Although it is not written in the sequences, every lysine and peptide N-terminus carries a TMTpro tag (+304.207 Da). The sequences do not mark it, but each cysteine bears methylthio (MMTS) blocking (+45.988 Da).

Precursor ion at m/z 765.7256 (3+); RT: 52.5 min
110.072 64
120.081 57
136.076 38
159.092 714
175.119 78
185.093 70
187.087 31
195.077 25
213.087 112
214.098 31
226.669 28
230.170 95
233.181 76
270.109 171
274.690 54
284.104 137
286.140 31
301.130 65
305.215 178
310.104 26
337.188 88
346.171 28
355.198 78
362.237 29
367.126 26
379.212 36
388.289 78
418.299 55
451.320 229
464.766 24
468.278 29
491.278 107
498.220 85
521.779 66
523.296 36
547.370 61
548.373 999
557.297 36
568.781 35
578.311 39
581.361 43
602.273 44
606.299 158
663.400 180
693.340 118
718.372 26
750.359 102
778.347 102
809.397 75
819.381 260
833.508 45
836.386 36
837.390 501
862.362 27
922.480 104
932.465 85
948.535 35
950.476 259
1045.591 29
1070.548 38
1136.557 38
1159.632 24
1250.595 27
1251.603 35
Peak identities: Imm-W (159.092), PD-CO internal (185.093), PD internal (213.087), PDG internal (270.109), y2++ (274.690), DGI internal (286.140), WN internal (301.130), cleaved tag (305.215), b1 (362.237), y1 (451.320), b2 (491.278), PDGID internal (498.220), y7++ (523.296), y2 (548.373), b3 (578.311), y3 (663.400), b4 (693.340), b5 (750.359), a6 (809.397), b6-H2O (819.381), y5 (833.508), b6 (837.390), a7 (922.480), b7-H2O (932.465), y6 (948.535), b7 (950.476), y7 (1045.591), b8 (1136.557), y8 (1159.632), b9 (1250.595), b9 M+1 (1251.603)
Putative peptide: GESDGSIWNPDGIDPK [0.99]
Calculated monoisotopic mass: 2294.1676 Da
Precursor mass error: -5.5 ppm
Bond coverage: 14 of 15
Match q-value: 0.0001
Residues the ladder does not order: G12-I13

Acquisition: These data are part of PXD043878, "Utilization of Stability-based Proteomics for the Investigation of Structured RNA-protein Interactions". This one is from Homo sapiens. The sample: strain: LNCaP; material: nuclear lysate. Cleaved with trypsin. Data were collected with HCD fragmentation on Orbitrap Exploris 480.